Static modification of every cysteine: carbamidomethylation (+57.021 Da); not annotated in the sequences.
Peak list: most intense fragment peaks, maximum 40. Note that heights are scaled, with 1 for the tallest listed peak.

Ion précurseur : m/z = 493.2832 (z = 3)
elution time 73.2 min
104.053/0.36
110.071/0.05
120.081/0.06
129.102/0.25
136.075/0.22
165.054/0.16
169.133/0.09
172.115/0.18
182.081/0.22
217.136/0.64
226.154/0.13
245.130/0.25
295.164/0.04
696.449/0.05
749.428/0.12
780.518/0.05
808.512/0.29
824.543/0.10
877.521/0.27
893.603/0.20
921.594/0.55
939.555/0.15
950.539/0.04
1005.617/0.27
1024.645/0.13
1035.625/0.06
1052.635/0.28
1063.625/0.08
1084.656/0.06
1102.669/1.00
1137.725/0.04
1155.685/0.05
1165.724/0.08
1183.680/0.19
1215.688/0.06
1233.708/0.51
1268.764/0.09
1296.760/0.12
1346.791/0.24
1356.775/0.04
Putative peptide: MLMPKKNRIAIY
Posterior probability: 0.99
Other candidates: none found
PTMs: none | Precursor mass error: -2.1 ppm | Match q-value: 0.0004 | Residues whose order the peaks leave open: N7-A10
Labelled peaks: 104.05 immonium M, 136.08 immonium Y, 182.08 y1, 217.14 a2, 226.15 internal-PK, 245.13 b2, 295.16 y2, 749.43 y6, 877.52 y7, 1005.62 y8, 1102.67 y9, 1155.69 a10, 1183.68 b10, 1233.71 y10, 1268.76 a11, 1296.76 b11, 1346.79 y11

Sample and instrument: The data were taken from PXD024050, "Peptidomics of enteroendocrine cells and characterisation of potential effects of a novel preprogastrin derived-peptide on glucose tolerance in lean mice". This sample is of Mus musculus origin. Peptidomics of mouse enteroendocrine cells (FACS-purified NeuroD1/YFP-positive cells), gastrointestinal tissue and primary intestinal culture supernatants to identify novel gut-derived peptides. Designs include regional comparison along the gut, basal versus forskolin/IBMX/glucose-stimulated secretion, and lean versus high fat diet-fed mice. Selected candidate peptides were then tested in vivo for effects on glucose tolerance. The peptides went into the measurement without being digested by a protease. Instrument for these spectra: Q Exactive.